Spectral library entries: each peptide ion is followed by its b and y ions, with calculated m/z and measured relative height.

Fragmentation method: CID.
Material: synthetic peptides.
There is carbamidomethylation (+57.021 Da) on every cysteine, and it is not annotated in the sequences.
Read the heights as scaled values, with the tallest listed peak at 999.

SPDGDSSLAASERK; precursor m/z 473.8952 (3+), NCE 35
147.113	3	y1
152.111	3	y2^2
185.092	59	b2
260.148	10	y4^2
295.666	16	y5^2
300.119	42	b3
303.214	27	y2
331.185	37	y6^2
357.140	7	b4
387.727	18	y7^2
431.243	18	y8^2
432.257	15	y3
474.759	1	y9^2
519.289	60	y4
532.273	47	y10^2
559.199	8	b6
560.783	204	y11^2
590.326	66	y5
618.297	999	y12^2
637.286	19	b13^2
646.231	29	b7
661.363	43	y6
666.823	53	y13^2
759.316	26	b8
774.447	4	y7
830.353	14	b9
861.479	2	y8
901.390	3	b10
948.511	1	y9
988.422	1	b11
1117.464	1	b12
1120.559	1	y11

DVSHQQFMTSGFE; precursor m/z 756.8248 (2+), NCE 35
215.103	1	b2
295.129	100	y2
302.135	8	b3
348.159	4	b6^2
352.150	65	y3
439.182	171	y4
439.194	171	b4
487.213	7	b8^2
537.737	30	b9^2
540.230	334	y5
567.252	45	b5
581.253	50	b10^2
606.261	8	y10^2
609.764	311	b11^2
649.777	77	y11^2
671.271	203	y6
683.298	999	b12^2
695.311	184	b6
699.311	127	y12^2
818.339	117	y7
842.379	288	b7
946.398	32	y8
973.420	569	b8
1074.456	341	y9
1074.467	341	b9
1161.499	164	b10
1211.515	17	y10
1218.521	204	b11
1298.547	9	y11
1365.589	38	b12
1397.615	2	y12

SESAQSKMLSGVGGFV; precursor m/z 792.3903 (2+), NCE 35
217.082	1	b2
265.155	48	y2
304.114	3	b3
322.176	18	y3
375.151	6	b4
379.198	188	y4
425.192	2	b8^2
478.266	43	y5
503.210	19	b5
525.250	10	b10^2
535.287	144	y6
541.289	9	y11^2
553.761	19	b11^2
590.242	23	b6
603.295	109	b12^2
605.318	43	y12^2
622.320	285	y7
631.806	162	b13^2
640.837	36	y13^2
660.317	232	b14^2
684.353	126	y14^2
718.337	12	b7
733.851	999	b15^2
735.404	69	y8
849.377	72	b8
866.444	6	y9
962.461	320	b9
994.539	5	y10
1049.493	302	b10
1081.571	10	y11
1106.515	94	b11
1205.583	888	b12
1209.630	10	y12
1262.604	75	b13
1280.667	2	y13
1319.626	76	b14
1367.699	4	y14
1466.694	1	b15
1496.741	1	y15